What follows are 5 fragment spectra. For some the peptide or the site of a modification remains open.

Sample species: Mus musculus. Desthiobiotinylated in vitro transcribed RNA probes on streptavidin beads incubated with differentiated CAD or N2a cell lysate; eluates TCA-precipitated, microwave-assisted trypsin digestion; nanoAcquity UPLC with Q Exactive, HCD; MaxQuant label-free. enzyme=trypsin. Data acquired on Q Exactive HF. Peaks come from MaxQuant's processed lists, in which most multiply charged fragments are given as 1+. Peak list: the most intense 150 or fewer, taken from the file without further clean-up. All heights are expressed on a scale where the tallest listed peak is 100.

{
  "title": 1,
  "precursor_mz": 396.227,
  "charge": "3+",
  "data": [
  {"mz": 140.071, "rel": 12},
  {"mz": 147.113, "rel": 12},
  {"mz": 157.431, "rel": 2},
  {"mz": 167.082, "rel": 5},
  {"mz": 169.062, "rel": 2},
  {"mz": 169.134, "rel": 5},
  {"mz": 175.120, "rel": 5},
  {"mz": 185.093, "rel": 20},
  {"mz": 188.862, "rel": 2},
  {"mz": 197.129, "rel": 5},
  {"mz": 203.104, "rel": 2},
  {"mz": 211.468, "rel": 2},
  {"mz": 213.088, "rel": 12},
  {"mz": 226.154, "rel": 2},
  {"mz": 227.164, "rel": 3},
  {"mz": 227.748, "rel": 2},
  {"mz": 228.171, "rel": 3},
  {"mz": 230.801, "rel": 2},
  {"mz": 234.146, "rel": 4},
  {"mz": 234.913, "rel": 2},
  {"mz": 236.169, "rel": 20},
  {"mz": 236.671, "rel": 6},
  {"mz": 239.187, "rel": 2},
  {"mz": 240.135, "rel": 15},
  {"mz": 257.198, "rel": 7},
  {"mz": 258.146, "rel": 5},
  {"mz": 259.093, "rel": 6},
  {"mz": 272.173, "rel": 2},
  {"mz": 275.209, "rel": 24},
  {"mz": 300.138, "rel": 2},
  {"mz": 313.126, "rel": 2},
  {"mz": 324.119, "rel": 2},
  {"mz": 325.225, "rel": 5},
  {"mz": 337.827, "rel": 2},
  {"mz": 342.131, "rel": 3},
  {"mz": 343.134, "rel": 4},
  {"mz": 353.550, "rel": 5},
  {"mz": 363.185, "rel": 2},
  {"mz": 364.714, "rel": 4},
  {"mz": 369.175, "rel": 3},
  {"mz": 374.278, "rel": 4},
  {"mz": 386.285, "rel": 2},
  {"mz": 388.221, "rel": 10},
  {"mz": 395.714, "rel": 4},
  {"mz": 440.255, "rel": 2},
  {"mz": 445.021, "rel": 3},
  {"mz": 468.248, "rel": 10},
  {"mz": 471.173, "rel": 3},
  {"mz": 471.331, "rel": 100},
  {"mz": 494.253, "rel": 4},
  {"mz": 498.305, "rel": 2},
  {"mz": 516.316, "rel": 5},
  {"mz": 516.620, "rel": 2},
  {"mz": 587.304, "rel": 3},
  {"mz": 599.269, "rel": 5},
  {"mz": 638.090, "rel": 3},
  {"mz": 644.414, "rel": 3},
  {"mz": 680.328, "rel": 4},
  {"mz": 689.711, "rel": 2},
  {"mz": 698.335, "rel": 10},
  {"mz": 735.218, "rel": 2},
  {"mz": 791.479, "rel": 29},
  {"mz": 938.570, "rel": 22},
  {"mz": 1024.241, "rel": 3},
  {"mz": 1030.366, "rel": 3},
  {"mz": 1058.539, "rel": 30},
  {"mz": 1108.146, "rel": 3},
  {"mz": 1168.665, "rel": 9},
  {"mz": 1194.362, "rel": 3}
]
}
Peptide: no confident match

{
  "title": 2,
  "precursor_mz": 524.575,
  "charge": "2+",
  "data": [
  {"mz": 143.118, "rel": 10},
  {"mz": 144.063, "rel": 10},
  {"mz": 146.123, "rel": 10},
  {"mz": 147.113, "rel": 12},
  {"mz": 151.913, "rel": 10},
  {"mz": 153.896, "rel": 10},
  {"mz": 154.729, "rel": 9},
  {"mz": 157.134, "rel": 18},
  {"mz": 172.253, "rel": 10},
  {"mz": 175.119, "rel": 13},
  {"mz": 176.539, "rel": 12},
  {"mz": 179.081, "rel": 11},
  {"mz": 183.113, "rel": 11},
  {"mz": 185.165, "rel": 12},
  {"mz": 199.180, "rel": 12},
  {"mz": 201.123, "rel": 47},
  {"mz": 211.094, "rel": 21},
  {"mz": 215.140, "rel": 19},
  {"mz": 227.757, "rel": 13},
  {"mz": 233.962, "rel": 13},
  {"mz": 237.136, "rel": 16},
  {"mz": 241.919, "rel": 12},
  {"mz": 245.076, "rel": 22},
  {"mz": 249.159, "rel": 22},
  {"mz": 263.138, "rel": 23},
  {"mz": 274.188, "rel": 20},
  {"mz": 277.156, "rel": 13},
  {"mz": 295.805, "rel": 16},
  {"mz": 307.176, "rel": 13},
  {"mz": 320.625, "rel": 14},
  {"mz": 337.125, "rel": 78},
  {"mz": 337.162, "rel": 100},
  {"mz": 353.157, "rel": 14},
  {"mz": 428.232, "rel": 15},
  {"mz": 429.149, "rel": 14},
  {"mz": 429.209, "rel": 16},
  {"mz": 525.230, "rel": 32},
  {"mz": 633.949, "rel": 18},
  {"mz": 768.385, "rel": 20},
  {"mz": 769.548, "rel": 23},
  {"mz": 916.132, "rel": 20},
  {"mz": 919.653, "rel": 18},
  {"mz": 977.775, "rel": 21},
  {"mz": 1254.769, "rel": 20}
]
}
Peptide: no peptide assigned

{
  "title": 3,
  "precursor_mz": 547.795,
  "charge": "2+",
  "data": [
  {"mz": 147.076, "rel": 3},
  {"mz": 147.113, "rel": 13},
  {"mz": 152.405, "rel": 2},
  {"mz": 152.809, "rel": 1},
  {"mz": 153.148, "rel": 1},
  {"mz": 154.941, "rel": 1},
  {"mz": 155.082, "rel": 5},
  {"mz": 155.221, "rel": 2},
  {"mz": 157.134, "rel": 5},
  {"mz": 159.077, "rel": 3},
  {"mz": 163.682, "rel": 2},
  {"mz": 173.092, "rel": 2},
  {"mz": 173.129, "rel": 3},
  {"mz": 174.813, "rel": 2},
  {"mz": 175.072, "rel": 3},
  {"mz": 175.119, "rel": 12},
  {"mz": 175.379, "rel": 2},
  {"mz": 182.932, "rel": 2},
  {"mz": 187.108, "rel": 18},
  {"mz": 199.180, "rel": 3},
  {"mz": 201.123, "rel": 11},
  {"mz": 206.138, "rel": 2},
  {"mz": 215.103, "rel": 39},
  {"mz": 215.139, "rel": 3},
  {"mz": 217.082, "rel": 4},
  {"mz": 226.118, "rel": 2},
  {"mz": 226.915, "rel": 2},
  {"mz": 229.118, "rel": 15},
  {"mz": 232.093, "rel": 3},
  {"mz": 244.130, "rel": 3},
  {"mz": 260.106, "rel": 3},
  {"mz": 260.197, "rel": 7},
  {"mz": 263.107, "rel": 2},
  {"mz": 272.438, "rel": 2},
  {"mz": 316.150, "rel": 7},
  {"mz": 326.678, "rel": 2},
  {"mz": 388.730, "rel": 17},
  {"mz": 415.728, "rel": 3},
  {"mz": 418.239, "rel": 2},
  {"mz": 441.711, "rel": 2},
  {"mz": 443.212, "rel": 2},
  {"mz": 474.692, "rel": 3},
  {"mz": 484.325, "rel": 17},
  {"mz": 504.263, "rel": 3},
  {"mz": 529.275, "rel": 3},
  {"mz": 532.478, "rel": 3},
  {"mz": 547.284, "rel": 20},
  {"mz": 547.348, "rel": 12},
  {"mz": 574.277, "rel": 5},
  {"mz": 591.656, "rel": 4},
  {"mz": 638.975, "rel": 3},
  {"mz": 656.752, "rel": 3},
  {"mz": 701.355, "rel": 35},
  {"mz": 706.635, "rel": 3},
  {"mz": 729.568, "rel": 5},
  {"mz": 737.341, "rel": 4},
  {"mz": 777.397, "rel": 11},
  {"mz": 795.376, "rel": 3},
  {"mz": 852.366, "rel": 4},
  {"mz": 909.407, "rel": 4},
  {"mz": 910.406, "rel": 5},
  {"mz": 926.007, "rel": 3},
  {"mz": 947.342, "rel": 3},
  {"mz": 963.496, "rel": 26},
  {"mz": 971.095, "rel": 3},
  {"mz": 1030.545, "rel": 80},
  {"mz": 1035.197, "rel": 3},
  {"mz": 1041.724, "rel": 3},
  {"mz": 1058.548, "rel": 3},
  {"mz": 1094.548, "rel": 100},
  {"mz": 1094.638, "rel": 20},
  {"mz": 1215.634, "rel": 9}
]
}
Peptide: unidentified

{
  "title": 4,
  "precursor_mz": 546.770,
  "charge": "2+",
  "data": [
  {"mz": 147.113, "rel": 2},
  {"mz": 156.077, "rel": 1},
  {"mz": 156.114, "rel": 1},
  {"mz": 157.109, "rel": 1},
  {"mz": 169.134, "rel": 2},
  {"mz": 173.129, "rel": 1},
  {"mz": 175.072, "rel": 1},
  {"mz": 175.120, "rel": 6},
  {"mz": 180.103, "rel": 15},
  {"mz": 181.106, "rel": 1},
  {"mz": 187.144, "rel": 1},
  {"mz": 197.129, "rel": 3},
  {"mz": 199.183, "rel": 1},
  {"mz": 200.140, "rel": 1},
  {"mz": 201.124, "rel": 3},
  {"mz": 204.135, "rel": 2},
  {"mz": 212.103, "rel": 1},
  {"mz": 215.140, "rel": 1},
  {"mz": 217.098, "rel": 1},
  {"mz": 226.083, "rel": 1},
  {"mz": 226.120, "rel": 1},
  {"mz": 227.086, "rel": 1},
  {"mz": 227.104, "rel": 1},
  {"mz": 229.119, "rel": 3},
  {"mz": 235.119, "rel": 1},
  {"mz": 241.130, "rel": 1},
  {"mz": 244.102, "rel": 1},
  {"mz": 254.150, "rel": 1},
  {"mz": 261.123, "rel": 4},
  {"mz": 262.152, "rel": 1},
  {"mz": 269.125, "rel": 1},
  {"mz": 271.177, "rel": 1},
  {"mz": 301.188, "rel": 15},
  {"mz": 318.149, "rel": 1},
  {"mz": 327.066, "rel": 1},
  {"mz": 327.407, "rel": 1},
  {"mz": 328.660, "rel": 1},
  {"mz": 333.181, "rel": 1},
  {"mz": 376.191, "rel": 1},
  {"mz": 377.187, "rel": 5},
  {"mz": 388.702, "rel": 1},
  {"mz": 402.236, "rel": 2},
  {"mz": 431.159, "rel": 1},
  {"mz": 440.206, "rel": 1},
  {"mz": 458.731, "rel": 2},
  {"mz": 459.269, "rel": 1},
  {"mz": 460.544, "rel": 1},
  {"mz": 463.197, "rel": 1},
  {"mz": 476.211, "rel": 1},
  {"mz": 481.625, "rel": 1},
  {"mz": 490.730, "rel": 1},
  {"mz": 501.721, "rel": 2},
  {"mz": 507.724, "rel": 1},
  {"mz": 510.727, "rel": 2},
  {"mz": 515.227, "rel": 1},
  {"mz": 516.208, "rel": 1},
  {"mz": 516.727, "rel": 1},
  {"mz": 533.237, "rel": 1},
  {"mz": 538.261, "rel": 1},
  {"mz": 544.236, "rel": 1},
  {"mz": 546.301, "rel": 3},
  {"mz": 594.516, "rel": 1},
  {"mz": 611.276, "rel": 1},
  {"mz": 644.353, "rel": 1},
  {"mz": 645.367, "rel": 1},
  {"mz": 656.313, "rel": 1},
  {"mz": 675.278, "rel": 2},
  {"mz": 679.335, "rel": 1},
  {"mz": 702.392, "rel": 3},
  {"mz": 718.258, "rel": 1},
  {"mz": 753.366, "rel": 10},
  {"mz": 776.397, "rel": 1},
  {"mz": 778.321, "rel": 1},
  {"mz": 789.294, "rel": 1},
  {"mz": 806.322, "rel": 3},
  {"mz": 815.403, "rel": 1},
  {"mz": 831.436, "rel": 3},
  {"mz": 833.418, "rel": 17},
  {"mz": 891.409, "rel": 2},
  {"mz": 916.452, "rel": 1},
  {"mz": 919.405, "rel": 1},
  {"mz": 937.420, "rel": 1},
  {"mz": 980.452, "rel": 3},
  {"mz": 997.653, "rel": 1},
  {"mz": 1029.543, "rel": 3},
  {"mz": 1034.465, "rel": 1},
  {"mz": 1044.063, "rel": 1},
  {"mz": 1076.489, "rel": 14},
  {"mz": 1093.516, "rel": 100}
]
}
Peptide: QMGRDSRSR
Confidence: 85%
Other possibilities: none of these - 15%
Mods: none | Chemical formula: C40H73N19O15S | Bonds covered: 5 of 8 | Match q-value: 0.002 | Order not fixed by the main ion series: Q1-M2, R4-S6
Fragment matches:
175.12,y1
262.15,y2
388.70,y6 2+
675.28,b6
776.40,y6
815.40,y7-H2O
833.42,y7

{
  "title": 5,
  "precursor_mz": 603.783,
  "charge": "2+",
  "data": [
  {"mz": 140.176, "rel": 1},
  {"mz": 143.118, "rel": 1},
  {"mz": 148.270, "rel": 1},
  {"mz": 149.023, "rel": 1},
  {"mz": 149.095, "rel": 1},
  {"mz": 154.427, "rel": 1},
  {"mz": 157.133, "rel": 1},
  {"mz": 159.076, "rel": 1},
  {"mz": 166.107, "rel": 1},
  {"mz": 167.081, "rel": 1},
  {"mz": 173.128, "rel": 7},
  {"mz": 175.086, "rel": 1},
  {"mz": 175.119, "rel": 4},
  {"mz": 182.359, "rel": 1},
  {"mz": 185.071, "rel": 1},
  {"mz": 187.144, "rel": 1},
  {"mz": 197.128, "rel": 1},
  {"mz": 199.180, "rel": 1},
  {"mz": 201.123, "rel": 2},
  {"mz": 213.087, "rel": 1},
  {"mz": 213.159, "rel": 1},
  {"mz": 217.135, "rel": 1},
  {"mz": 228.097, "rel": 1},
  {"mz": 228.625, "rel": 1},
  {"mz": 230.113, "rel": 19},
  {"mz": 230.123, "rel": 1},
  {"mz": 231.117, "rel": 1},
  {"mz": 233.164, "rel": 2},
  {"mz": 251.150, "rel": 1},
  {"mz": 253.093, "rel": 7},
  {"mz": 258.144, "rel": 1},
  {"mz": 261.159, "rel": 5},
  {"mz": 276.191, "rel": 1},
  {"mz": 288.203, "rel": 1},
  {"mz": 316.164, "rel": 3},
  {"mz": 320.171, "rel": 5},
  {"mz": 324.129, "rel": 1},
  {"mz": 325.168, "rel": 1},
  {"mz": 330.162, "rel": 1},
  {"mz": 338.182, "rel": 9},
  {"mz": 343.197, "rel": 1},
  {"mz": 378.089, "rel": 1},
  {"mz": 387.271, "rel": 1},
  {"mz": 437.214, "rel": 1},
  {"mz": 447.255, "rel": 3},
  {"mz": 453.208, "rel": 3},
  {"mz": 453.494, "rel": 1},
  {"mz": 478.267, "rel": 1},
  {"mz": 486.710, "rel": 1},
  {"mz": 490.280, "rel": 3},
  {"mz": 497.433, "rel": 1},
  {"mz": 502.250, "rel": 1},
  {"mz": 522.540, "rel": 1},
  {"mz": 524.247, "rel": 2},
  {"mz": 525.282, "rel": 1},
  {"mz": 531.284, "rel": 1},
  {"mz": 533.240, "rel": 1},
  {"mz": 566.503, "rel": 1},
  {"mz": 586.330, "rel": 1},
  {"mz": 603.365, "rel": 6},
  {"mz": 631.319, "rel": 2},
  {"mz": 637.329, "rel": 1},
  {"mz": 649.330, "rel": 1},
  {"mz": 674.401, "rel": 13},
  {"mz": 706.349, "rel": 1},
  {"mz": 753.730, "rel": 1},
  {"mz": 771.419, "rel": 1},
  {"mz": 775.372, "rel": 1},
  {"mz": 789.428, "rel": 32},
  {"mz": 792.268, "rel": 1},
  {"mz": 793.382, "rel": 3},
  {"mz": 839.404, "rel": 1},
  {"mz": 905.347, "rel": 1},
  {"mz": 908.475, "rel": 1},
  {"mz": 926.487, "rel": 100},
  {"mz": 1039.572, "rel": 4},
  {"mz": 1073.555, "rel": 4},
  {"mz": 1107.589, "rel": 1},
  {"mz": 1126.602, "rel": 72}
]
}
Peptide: unidentified